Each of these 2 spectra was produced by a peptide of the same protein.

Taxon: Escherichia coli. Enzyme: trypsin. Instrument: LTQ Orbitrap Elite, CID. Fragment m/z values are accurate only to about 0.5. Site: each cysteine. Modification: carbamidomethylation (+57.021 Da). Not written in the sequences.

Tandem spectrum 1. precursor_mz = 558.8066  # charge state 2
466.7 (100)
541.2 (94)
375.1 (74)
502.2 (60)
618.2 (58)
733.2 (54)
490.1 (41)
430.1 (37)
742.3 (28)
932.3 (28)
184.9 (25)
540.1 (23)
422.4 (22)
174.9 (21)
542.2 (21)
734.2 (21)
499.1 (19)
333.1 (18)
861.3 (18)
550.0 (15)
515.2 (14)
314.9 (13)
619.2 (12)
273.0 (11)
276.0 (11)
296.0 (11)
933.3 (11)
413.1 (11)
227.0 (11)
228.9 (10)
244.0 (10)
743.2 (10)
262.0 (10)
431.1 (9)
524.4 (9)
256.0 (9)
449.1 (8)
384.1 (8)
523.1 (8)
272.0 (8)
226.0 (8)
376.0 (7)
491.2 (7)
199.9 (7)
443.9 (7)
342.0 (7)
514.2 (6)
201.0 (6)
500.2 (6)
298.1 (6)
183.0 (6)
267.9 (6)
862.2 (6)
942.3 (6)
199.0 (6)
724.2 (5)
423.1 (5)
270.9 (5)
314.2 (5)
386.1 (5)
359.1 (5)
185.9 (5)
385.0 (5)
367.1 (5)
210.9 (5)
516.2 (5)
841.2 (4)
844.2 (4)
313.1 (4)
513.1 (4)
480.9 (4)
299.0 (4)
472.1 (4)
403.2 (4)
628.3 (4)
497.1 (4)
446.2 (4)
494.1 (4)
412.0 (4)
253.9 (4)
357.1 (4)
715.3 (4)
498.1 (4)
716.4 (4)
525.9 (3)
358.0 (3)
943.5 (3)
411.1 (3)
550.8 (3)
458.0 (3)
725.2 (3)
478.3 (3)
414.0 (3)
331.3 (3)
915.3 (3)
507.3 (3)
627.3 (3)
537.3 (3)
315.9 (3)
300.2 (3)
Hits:
* LAAQDKDVTR | 99%
Annotation:
m/z 174.9: y1 +R
m/z 276.0: y2 +T
m/z 375.1: y3 +V
m/z 490.1: y4 +D
m/z 618.2: y5 +K
m/z 733.2: y6 +D
m/z 861.3: y7 +Q
m/z 932.3: y8 +A
m/z 466.7: y8^2
m/z 502.2: y9^2 +A
m/z 184.9: b2 +LA
m/z 256.0: b3 +A
m/z 384.1: b4 +Q
m/z 499.1: b5 +D
m/z 627.3: b6 +K
m/z 742.3: b7 +D
m/z 942.3: b9 +VT
m/z 357.1: y3-18
m/z 472.1: y4-18
m/z 715.3: y6-18
m/z 915.3: y8-17
m/z 724.2: b7-18
m/z 376.0: y3 M+1
m/z 491.2: y4 M+1
m/z 500.2: b5 M+1
m/z 619.2: y5 M+1
m/z 734.2: y6 M+1
m/z 743.2: b7 M+1
m/z 862.2: y7 M+1
m/z 933.3: y8 M+1

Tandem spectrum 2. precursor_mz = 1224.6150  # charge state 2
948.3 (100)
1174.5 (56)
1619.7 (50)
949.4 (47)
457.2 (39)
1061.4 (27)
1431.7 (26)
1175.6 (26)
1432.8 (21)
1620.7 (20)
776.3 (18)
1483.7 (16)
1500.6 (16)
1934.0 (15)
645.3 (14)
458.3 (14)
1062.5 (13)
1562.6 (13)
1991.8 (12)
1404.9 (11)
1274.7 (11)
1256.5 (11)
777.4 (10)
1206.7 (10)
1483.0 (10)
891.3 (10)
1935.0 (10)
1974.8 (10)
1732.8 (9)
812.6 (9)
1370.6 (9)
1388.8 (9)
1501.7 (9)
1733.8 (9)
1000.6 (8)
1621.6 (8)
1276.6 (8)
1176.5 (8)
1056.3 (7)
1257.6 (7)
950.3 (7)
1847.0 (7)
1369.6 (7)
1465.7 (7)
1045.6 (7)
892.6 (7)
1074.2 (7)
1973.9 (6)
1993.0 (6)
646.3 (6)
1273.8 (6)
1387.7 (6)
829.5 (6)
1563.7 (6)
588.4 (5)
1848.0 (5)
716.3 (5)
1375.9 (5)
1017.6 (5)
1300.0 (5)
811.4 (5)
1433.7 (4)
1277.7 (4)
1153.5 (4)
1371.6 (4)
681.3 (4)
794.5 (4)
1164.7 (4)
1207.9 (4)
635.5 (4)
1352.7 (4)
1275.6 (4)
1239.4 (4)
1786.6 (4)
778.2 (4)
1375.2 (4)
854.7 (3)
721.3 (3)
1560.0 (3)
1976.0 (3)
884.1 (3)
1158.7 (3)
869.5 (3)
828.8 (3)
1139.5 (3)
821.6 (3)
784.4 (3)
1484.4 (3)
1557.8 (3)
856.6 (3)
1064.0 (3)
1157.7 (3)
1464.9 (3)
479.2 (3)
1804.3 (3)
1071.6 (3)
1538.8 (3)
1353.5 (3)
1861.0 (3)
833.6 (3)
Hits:
* LSSQVSNLGMGTVLIGDMGMPAGGR | 99%
Annotation:
m/z 457.2: y5
m/z 645.3: y7 +GM
m/z 776.3: y8 +M
m/z 891.3: y9 +D
m/z 948.3: y10 +G
m/z 1061.4: y11 +I
m/z 1174.5: y12 +L
m/z 1431.7: y15 +GTV
m/z 1562.6: y16 +M
m/z 1619.7: y17 +G
m/z 1732.8: y18 +L
m/z 1934.0: y20 +SN
m/z 716.3: b7
m/z 829.5: b8 +L
m/z 1175.6: b12
m/z 1274.7: b13 +V
m/z 1387.7: b14 +L
m/z 1500.6: b15 +I
m/z 1557.8: b16 +G
m/z 1991.8: b20
m/z 811.4: b8-18
m/z 869.5: b9-17
m/z 1000.6: b10-17
m/z 1370.6: b14-17
m/z 1483.7: b15-17
m/z 1973.9: b20-18
m/z 1974.8: b20-17
m/z 1256.5: y13-17 or b13-18
m/z 458.3: y5 M+1
m/z 646.3: y7 M+1
m/z 777.4: y8 M+1
m/z 949.4: y10 M+1
m/z 1062.5: y11 M+1
m/z 1176.5: b12 M+1
m/z 1275.6: b13 M+1
m/z 1371.6: b14-17 M+1
m/z 1432.8: y15 M+1
m/z 1501.7: b15 M+1
m/z 1563.7: y16 M+1
m/z 1620.7: y17 M+1
m/z 1733.8: y18 M+1
m/z 1935.0: y20 M+1

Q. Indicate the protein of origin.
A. Penicillin-insensitive murein endopeptidase (mepA, Q8XCQ5).

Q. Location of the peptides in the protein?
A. LSSQVSNLGMGTVLIGDMGMPAGGR (81-105), LAAQDKDVTR (166-175).

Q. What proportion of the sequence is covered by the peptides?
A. 35 of 274 residues covered (13%).